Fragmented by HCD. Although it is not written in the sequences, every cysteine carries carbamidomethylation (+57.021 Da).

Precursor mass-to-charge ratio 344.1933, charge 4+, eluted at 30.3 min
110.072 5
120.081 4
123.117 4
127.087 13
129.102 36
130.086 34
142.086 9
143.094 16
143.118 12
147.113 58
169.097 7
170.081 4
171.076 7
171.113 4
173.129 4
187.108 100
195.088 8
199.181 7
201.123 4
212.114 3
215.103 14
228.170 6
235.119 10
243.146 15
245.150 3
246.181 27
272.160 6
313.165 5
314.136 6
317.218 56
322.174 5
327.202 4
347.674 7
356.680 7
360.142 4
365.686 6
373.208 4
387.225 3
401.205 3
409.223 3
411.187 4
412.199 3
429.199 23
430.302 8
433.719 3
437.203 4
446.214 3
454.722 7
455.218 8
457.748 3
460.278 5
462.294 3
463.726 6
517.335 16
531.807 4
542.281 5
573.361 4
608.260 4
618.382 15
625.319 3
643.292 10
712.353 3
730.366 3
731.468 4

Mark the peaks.
y1 (147.113); y2 (246.181); y3 (317.218); y4 (430.302); y5 (517.335); y6 (618.382); y7 (731.468); y10++ (531.807); y11+++ (387.225); b2 (215.103); b6 (643.292); y1-H2O (129.102); y1-NH3 (130.086); y2-H2O (228.170); b9-H2O++ (463.726); a2 (187.108); internal AV-CO (143.118); internal AV (171.113); internal SL-CO (173.129); internal HG (195.088); internal SL (201.123); internal PH (235.119); internal SLA (272.160); internal TSLA (373.208); internal PHGH (429.199); internal PHGHI (542.281); immonium H (110.072)

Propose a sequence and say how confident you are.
{"DVPHGHITSLAVK": 0.99}

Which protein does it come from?
N-alpha-acetyltransferase 10 (NAA10, P41227), residues 66 to 78 (not unique: other genes encoding it, 1).

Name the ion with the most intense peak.
At m/z 187.108 the ion is a2, which denotes the first 2 residues (DV), charge 1+, minus CO.